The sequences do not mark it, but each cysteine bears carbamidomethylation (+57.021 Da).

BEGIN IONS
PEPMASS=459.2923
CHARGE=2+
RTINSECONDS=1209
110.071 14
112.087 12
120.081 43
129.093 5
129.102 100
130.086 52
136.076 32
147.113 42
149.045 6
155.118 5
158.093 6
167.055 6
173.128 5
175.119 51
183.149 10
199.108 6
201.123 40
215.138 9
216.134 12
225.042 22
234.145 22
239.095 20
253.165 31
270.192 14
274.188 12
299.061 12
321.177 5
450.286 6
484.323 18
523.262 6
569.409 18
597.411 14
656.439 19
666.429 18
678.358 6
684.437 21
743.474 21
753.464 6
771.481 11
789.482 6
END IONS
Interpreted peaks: 129.102 = y1-H2O; 130.086 = y1-NH3; 147.113 = y1; 253.165 = b2-NH3; 234.145 = y2; 684.437 = b6; 743.474 = a7; 666.429 = b6-H2O; 484.323 = b4; 270.192 = b2; 597.411 = b5; 216.134 = y2-H2O; 112.087 = imm. R-NH3; 771.481 = b7; 450.286 = prec-H2O^2; 753.464 = b7-H2O; 321.177 = y3
Interpretation: IRITLSSK, high, 99%
Modified residues: none | Molecular formula: C40H76N12O12 | Precursor mass error: -0.6 ppm | Bonds covered: 5 of 7 | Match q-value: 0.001

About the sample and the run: Organism(s): Arabidopsis thaliana. The peptides come from proteins digested with trypsin. Which fragmentation method? HCD.